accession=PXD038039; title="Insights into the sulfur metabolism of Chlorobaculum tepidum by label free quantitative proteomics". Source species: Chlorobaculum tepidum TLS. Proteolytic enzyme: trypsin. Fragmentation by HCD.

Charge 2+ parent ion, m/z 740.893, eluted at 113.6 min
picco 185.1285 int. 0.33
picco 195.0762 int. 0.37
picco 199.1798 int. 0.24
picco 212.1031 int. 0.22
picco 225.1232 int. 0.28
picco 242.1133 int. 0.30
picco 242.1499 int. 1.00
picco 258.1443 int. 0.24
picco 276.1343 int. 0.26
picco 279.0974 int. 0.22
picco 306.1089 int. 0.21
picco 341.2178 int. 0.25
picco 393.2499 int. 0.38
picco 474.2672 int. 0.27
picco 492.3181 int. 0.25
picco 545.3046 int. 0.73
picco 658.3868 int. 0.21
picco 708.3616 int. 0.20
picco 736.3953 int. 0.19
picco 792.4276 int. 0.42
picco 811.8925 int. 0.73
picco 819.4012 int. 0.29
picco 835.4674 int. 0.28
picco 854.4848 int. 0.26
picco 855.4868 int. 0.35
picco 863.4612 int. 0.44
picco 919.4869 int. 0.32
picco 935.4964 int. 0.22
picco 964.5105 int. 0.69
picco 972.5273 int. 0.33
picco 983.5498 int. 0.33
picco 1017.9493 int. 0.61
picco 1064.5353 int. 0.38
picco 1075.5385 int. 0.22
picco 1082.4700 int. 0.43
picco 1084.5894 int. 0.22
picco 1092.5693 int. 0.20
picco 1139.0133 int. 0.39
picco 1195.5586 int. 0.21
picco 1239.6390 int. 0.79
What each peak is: 393.25 = y3 +FVK; 492.32 = y4 +V; 792.43 = y7 +GQD; 863.46 = y8 +A; 964.51 = y9 +T; 1092.57 = y10 +Q; 1239.64 = y11 +F; 242.15 = b2 +LQ; 1075.54 = y10-17; 225.12 = b2-17
Best hit: LQFQTAGQDVFVK
Conf.: 0.99
Modified residues: none
Formula: C68H105N17O20
Calculated mass: 1479.7722 Da
Cleavages seen: 7 of 12
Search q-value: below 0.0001
Measured neutral mass: 1479.771 Da